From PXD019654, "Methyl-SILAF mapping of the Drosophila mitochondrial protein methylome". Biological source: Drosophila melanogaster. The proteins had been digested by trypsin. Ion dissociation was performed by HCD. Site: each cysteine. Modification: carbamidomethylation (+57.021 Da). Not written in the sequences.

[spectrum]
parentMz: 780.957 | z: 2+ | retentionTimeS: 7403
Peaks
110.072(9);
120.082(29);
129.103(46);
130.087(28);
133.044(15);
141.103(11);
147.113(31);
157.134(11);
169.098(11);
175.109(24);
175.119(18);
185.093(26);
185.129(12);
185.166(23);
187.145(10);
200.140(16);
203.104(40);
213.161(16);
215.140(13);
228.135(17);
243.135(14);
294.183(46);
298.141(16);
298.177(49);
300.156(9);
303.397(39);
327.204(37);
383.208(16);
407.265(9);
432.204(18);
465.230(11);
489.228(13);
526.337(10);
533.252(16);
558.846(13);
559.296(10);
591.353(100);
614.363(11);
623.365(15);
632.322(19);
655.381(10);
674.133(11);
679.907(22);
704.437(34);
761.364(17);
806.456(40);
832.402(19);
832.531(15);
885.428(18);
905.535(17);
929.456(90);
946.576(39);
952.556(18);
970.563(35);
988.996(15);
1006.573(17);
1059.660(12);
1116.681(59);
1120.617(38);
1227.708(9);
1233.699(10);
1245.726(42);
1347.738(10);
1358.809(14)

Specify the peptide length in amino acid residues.
Its length is 14 residues.

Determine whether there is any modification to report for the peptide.
No, there is none to report.

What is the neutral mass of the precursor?
Applying (m/z − 1.00728) × 2 yields 1559.899 Da.

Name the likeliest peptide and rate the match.
TTIEGLNKLPSLFK
P(correct): 99%

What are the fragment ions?
immonium F at 120.08, y1-H2O at 129.10, y1-NH3 at 130.09, y1 at 147.11, a2 at 175.11, b2-H2O at 185.09, internal TI-CO at 187.15, internal LN-CO at 200.14, b2 at 203.10, internal TI at 215.14, internal LN at 228.14, internal IE at 243.14, y2 at 294.18, b3-H2O at 298.18, internal IEG at 300.16, y3 at 407.27, y10²⁺ at 558.85, y5 at 591.35, y11-H2O²⁺ at 614.36, y11²⁺ at 623.37, y12²⁺ at 679.91, y6 at 704.44, y7 at 832.53, y8 at 946.58, b9-H2O at 952.56, b9 at 970.56, y9 at 1059.66, y10 at 1116.68, y11-H2O at 1227.71, y11 at 1245.73, y12 at 1358.81

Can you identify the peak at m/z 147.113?
You are looking at y1 at m/z 147.113, which corresponds to the last residue (K), charge 1+.

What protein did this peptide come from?
HL08109p (Acaa, Q9VL70), residues 229 to 242.

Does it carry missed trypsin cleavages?
Total missed: 1 (after K8).